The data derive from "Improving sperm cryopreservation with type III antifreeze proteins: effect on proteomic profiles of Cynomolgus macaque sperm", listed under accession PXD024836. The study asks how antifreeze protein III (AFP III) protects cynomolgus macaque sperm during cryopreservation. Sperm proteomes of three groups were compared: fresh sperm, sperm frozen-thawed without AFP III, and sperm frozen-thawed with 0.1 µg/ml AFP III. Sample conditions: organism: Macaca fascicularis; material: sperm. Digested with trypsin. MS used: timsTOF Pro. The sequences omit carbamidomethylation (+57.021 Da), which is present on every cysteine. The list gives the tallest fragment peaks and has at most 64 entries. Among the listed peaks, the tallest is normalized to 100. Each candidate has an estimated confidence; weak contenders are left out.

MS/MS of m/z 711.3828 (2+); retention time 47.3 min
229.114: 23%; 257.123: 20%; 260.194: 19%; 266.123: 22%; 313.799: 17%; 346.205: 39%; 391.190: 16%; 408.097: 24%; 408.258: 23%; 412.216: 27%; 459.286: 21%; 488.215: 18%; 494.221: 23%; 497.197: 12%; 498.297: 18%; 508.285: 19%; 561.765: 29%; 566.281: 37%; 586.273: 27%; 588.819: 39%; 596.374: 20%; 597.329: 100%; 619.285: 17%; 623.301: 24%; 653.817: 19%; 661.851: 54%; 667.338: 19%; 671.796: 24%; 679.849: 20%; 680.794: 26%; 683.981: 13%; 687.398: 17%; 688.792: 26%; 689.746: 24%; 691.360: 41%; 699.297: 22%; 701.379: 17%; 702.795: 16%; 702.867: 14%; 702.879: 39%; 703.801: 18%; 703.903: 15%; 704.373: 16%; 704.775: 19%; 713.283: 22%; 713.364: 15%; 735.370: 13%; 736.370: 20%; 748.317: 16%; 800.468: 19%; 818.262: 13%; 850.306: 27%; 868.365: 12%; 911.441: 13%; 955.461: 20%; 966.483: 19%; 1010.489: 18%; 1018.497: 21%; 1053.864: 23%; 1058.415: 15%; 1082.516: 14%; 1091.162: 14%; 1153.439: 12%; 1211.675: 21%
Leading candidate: VEHQQLLDLAQK
Chance of being right: 0.40
Alternatives: other (confidence 0.60)
Ion assignments: 597.329 y10²⁺, 661.851 y11²⁺, 588.819 y10-NH3²⁺, 346.205 y3, 229.114 b2, 459.286 y4, 687.398 y6, 702.867 p-NH3²⁺, 735.370 b6